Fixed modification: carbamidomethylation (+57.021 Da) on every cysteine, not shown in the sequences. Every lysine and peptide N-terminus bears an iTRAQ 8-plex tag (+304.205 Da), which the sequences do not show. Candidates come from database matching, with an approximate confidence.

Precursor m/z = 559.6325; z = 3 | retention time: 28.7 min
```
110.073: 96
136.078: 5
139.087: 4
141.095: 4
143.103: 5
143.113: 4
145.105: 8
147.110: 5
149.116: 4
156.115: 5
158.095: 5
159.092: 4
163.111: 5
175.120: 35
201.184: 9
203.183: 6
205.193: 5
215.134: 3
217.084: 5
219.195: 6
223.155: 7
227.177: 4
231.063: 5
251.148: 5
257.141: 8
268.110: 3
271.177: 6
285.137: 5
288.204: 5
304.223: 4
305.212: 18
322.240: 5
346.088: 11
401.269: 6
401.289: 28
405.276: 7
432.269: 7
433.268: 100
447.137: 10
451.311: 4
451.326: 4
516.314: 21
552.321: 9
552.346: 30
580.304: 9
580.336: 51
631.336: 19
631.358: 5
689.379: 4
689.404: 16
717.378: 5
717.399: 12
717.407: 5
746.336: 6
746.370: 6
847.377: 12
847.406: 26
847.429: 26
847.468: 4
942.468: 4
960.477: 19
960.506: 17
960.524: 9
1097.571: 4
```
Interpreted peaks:
m/z 175.120: y1 +R
m/z 288.204: y2 +L
m/z 401.289: y3 +L
m/z 516.314: y4 +D
m/z 631.336: y5 +D
m/z 746.370: y6 +D
m/z 847.406: y7 +T
m/z 960.506: y8 +L
m/z 1097.571: y9 +H
m/z 433.268: b1 +Q
m/z 580.336: b2 +F
m/z 717.399: b3 +H
m/z 158.095: y1-NH3
m/z 271.177: y2-NH3
m/z 405.276: a1
m/z 552.346: a2
m/z 689.404: a3
m/z 217.084: int. TD
m/z 223.155: int. HL-CO
m/z 227.177: int. LL
m/z 231.063: int. DD
m/z 251.148: int. HL
m/z 257.141: int. FH-CO
m/z 285.137: int. FH
m/z 346.088: int. DDD
m/z 447.137: int. TDDD
m/z 110.073: imm(H)
m/z 305.212: tag ion
Candidates:
1. QFHLTDDDLLR (99%)
PTMs: only the fixed ones
Elemental formula: C67[13C]7H117N20[15N]O23
Calculated monoisotopic mass: 1675.8836 Da
Precursor error: -4.7 ppm
Explained intensity: 71%
Backbone bonds with an ion: 10 of 10
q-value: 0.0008
Protein match: 1,4-alpha-glucan-branching enzyme (GBE1, Q6T308)
Protein positions: 563-573
Organism: Felis catus
Precursor neutral mass: 1675.876 Da

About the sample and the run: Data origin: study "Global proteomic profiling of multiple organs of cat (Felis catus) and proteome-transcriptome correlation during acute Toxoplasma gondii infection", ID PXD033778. Sample species: Felis catus. Conditions of this sample: time: 7 days post-infection. The digestion used trypsin. Data acquired on TripleTOF 5600.